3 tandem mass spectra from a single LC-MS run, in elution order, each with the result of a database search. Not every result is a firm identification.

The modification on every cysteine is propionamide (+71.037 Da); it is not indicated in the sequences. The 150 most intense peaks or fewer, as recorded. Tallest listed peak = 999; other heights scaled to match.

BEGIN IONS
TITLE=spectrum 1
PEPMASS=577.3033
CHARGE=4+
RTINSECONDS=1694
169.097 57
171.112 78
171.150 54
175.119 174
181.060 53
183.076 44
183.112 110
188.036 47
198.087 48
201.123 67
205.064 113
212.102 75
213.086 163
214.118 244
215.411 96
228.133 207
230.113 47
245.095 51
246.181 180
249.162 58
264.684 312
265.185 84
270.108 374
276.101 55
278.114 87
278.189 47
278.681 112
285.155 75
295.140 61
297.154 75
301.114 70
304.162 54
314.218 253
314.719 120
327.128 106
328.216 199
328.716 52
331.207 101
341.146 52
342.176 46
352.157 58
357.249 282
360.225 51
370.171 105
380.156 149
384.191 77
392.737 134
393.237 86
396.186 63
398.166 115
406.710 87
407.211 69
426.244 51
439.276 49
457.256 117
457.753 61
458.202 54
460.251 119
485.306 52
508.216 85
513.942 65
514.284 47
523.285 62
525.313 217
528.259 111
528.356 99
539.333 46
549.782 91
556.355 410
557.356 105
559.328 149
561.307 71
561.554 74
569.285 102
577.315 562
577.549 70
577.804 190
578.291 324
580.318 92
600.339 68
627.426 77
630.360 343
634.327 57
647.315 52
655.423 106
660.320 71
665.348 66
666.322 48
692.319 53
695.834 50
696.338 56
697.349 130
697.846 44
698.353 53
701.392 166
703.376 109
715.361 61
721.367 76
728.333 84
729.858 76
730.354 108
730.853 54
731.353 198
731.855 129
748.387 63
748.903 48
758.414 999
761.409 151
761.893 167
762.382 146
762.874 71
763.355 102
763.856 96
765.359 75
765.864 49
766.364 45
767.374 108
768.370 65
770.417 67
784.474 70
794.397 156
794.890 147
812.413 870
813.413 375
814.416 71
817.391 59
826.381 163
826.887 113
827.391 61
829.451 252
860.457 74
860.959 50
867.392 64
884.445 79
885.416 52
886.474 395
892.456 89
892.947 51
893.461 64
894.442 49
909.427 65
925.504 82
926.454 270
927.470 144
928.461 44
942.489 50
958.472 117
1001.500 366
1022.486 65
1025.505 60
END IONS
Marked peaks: 246.18 (y2 +VK); 360.23 (y3 +N); 523.29 (y4 +Y); 767.37 (y6 +PM(ox)); 384.19 (y6(2+)); 1022.49 (y9 +PGT); 697.35 (y12(2+) +TNR); 826.38 (y14(2+) +EE); 556.36 (b5); 278.68 (b5(2+)); 655.42 (b6 +V); 328.22 (b6(2+)); 784.47 (b7 +E); 392.74 (b7(2+)); 457.26 (b8(2+) +E); 770.42 (b14(2+)); 513.94 (b14(3+)); 892.46 (b16(2+) +PM(ox)); 703.38 (y6-CH4SO); 665.35 (y12-CH4SO(2+)); 817.39 (y14-H2O(2+)); 439.28 (b4-H2O); 539.33 (b5-NH3); 761.41 (b14-H2O(2+)); 761.89 (b14-NH3(2+)); 528.36 (a5); 627.43 (a6); 328.72 (b6(2+) iso1); 393.24 (b7(2+) iso1); 557.36 (b5 iso1); 697.85 (y12(2+) iso1); 698.35 (y12(2+) iso2); 768.37 (y6 iso1); 826.89 (y14(2+) iso1); 827.39 (y14(2+) iso2)
Plausible peptides:
#1 KR(me)GTVVEETNRPGTPM(ox)YNVK: 20%
#2 K(me)RGTVVEETNRPGTPM(ox)YNVK: 15%
#3 something unlisted: 65%
These differ only in where the modification sits.

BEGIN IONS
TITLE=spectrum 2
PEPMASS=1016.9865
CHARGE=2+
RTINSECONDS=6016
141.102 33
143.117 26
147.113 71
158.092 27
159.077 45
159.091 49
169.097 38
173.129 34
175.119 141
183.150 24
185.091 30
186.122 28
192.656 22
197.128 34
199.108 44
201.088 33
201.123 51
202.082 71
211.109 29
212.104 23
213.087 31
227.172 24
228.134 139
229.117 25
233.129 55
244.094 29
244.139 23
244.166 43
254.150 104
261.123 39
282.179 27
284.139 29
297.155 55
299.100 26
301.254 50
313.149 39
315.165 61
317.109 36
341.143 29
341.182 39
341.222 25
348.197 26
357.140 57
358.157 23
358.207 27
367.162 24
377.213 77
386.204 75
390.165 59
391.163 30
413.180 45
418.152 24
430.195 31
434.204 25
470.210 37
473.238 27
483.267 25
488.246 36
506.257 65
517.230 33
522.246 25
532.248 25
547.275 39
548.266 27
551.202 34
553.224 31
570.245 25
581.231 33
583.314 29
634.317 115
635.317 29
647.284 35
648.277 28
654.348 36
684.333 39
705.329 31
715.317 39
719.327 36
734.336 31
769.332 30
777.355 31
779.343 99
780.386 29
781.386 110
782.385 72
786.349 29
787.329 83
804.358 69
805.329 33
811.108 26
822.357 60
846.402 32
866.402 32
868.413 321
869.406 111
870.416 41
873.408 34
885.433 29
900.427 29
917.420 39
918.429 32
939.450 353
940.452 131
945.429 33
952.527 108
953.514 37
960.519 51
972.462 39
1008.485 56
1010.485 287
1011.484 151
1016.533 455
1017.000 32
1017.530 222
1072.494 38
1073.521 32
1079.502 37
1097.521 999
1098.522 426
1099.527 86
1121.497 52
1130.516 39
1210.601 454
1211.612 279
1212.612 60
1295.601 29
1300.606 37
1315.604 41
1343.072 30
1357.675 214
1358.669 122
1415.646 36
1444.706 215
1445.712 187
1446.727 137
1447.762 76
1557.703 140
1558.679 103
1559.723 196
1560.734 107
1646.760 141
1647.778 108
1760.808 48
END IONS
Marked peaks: 175.12 (y1 +R); 377.21 (y3 +TT); 506.26 (y4 +E); 634.32 (y5 +Q); 781.39 (y6 +F); 868.41 (y7 +S); 939.45 (y8 +A); 1010.49 (y9 +A); 1097.52 (y10 +S); 1210.60 (y11 +I); 1357.68 (y12 +F); 1444.71 (y13 +S); 1559.72 (y14 +D); 1646.76 (y15 +S); 1760.81 (y16 +N); 159.08 (b2 +AS); 386.20 (b4 +LN); 473.24 (b5 +S); 822.36 (b8 +DSF); 158.09 (y1-NH3); 488.25 (y4-H2O); 1079.50 (y10-H2O); 972.46 (y18-NH3(2+)); 254.15 (b3-H2O); 570.25 (b6-H2O); 804.36 (b8-H2O); 805.33 (b8-NH3); 244.17 (a3); 358.21 (a4); 173.13 (int(SL-CO)); 201.12 (int(SL)); 202.08 (int(NS)); 228.13 (int(LN)); 297.16 (int(SLN-H2O)); 299.10 (int(NSD-H2O)); 315.17 (int(SLN)); 317.11 (int(NSD)); 430.20 (int(LNSD)); 434.20 (int(ASFQ)); 635.32 (y5 iso1); 782.39 (y6 iso1); 940.45 (y8 iso1); 1011.48 (y9 iso1); 1098.52 (y10 iso1); 1099.53 (y10 iso2); 1211.61 (y11 iso1); 1212.61 (y11 iso2); 1358.67 (y12 iso1); 1445.71 (y13 iso1); 1446.73 (y13 iso2); 1560.73 (y14 iso1)
Plausible peptides:
#1 ASLNSDSFISAASFQETTR at M+1: 99%
Modifications: none | Intensity explained: 61%

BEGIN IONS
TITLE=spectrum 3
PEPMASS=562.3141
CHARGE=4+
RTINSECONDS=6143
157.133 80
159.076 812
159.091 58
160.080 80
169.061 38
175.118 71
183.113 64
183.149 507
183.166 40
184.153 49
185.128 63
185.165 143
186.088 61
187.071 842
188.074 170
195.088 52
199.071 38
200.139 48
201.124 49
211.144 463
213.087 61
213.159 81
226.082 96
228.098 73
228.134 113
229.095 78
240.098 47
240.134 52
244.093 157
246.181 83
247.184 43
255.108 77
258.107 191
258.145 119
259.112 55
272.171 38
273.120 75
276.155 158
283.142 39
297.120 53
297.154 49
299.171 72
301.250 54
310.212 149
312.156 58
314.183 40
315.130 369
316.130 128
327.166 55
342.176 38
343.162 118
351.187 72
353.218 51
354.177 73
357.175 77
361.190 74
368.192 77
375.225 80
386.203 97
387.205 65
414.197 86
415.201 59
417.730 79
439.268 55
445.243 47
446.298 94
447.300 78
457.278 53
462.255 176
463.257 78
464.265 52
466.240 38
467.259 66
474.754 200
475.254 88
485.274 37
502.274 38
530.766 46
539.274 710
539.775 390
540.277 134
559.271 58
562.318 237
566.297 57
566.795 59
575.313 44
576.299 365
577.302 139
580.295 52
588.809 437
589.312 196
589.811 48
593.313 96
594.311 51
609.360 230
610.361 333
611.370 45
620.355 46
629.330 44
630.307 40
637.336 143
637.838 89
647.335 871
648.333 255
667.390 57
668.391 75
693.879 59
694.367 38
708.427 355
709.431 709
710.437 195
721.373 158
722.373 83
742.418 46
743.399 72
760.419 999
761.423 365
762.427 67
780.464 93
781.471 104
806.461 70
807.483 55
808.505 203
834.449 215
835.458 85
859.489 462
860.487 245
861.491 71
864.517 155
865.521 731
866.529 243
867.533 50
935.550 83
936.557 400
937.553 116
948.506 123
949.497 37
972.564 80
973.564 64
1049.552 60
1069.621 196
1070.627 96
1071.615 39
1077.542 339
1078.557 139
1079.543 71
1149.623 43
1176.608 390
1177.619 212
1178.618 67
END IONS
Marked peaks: 276.16 (y2 +EK); 375.23 (y3 +V); 462.26 (y4 +S); 576.30 (y5 +N); 647.34 (y6 +A); 760.42 (y7 +L); 859.49 (y8 +V); 972.56 (y9 +L); 1069.62 (y10 +P); 195.09 (b2 +GH); 351.19 (b3 +R); 593.31 (b5 +IE); 721.37 (b6 +Q); 361.19 (b6(2+)); 834.45 (b7 +L); 417.73 (b7(2+)); 948.51 (b8 +N); 474.75 (b8(2+)); 1077.54 (b9 +E); 539.27 (b9(2+)); 1176.61 (b10 +V); 588.81 (b10(2+)); 637.34 (b11(2+) +P); 693.88 (b12(2+) +L); 258.15 (y2-H2O); 559.27 (y5-NH3); 629.33 (y6-H2O); 630.31 (y6-NH3); 742.42 (y7-H2O); 466.24 (b8-NH3(2+)); 530.77 (b9-NH3(2+)); 580.30 (b10-NH3(2+)); 806.46 (a7); 1049.55 (a9); 157.13 (int(LA-CO)); 183.15 (int(PL-CO)); 185.13 (int(LA)); 185.17 (int(LV-CO)); 186.09 (int(AN)); 200.14 (int(LN-CO)); 211.14 (int(PL)); 213.16 (int(LV)); 226.08 (int(NE-H2O)); 228.13 (int(LN)); 240.10 (int(EQ-H2O)); 244.09 (int(NE)); 255.11 (int(ANS-H2O)); 258.11 (int(EQ)); 273.12 (int(ANS)); 299.17 (int(LAN)); 310.21 (int(VPL)); 343.16 (int(NEV)); 357.18 (int(LNE)); 386.20 (int(LANS)); 184.15 (int(PL-CO) iso1); 259.11 (int(EQ) iso1); 463.26 (y4 iso1); 475.25 (b8(2+) iso1); 539.78 (b9(2+) iso1); 540.28 (b9(2+) iso2); 577.30 (y5 iso1); 589.31 (b10(2+) iso1); 589.81 (b10(2+) iso2); 594.31 (b5 iso1); 637.84 (b11(2+) iso1); 648.33 (y6 iso1); 722.37 (b6 iso1); 761.42 (y7 iso1); 762.43 (y7 iso2); 835.46 (b7 iso1); 860.49 (y8 iso1); 861.49 (y8 iso2); 973.56 (y9 iso1); 1070.63 (y10 iso1); 1177.62 (b10 iso1); 1178.62 (b10 iso2)
Plausible peptides:
#1 GHRIEQLNEVPLVLANSVEK at M+1: 99%
Modifications: none | Intensity explained: 57%

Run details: Digested with trypsin. Fragmentation mode: HCD.